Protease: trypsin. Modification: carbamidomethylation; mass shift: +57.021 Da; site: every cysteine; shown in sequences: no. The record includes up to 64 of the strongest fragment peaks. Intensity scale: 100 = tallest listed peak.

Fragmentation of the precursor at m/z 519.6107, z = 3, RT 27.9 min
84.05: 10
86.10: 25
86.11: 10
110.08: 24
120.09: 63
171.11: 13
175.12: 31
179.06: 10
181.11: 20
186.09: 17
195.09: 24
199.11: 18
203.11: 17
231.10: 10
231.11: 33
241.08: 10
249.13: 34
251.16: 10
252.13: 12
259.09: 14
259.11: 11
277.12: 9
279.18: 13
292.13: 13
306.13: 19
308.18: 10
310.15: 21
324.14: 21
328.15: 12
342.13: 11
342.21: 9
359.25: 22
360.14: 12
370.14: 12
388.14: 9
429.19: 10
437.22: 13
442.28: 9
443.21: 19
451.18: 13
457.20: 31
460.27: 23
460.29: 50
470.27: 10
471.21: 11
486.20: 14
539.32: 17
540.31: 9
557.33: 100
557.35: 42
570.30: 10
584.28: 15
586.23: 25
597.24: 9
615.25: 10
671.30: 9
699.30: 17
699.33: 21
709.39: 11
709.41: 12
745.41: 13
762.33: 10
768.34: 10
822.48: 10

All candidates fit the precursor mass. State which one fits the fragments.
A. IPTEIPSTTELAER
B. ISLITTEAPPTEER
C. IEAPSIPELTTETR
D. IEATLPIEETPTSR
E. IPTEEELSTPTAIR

Choose E, IPTEEELSTPTAIR. Per candidate, the matched b and y ions number 1 for A, 1 for B, 2 for C, 1 for D and 8 for E.

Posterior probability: 99%
Annotation: a1 = 86.10, y1 = 175.12, y5 2+ = 279.18, internal-TEE-H2O = 342.13, y3-NH3 = 342.21, y3 = 359.25, internal-TEE = 360.14, internal-EEE = 388.14, y4-H2O = 442.28, internal-PTEE = 457.20, y4 = 460.29, y5-H2O = 539.32, y5-NH3 = 540.31, y5 = 557.33, b5 = 570.30, b6 = 699.33, y7 = 745.41